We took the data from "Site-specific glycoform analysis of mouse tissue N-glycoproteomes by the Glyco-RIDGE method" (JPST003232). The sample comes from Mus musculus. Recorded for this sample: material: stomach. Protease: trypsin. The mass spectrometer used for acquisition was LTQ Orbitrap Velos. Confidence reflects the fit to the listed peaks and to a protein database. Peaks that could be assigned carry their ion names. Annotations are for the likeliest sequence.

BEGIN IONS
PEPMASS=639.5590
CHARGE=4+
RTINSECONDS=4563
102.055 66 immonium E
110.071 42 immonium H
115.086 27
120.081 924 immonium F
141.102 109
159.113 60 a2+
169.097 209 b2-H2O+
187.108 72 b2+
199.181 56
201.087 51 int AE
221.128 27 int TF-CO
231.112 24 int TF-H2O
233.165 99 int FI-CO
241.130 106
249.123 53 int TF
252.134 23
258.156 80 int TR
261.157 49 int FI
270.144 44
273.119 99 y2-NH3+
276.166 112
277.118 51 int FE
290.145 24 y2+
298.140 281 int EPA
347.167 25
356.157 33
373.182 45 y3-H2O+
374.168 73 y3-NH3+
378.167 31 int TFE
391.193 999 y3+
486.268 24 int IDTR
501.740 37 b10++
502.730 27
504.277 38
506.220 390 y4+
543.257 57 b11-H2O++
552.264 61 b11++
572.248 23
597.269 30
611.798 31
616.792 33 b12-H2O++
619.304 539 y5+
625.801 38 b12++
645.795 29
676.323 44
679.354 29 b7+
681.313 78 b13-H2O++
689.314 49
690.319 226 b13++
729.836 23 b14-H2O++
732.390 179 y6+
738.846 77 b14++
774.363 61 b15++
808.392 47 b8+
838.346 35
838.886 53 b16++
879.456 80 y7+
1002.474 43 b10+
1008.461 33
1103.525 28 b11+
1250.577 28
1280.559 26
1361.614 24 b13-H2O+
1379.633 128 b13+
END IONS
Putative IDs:
  VSGQGLHEGHTFEPAEFIIDTRD | 0.99
Modifications: none; Calculated monoisotopic mass: 2554.2088 Da; Backbone bonds with an ion: 15 of 22; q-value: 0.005; Protein's organism: Mus musculus; Neutral mass: 2554.207 Da; Peptide ends: one end was not made by the enzyme